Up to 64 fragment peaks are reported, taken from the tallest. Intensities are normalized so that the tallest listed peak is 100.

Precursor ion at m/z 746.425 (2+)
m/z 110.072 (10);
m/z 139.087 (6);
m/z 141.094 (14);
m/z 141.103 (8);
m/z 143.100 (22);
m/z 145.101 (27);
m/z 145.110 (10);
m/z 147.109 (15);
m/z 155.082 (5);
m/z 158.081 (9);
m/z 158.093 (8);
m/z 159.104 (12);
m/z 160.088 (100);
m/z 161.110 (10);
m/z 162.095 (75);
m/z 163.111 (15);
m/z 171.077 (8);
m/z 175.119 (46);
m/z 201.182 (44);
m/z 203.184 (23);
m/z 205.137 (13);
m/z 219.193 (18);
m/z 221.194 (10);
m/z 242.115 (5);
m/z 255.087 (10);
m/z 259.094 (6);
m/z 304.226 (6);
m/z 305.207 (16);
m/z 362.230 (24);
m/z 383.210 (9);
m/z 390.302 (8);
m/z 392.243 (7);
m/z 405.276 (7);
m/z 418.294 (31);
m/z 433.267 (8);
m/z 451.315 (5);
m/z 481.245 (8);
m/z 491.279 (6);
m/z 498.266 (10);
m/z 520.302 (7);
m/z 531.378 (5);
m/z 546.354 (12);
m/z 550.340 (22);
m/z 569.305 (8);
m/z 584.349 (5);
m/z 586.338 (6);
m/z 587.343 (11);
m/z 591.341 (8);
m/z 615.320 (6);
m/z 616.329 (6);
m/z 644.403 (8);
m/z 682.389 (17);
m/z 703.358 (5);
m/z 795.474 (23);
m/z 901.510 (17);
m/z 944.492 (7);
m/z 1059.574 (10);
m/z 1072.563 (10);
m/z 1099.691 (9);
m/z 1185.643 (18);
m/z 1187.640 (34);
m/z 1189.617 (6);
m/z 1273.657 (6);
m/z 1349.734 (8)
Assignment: (+304.21)-GASAPSVTSAALR
Match confidence: likely, 65%
Close rivals: another sequence or form [long shot, 35%]
Interpreted peaks: 158.093 y1-NH3; 175.119 y1; 362.230 b1; 405.276 a2; 433.267 b2; 520.302 b3; 591.341 b4; 901.510 y9; 1059.574 y11

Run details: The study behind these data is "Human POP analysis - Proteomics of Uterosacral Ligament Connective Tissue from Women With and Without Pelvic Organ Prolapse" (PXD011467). Derived from Homo sapiens. Experimental condition: material: uterosacral ligament connective tissue. Proteins were digested with trypsin. Acquisition instrument: Q Exactive.